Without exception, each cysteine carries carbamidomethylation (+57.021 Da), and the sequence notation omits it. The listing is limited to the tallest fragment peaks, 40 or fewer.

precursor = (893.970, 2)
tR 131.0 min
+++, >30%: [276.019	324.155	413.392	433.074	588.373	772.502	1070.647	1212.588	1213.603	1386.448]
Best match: QGICEENAIALLSAAVK
How sure: 0.60
Alternatives: none close
Precursor neutral mass: 1785.925 Da
Peak identities:
588.373,y6
772.502,y8
1070.647,y11

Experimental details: Source species: Homo sapiens. Recorded for this sample: material: retinal pigment epithelium, organelle-enriched fraction; clinical group: early AMD (Minnesota Grading System stage 2). Digest: trypsin. Spectrometer: Orbitrap Fusion Lumos.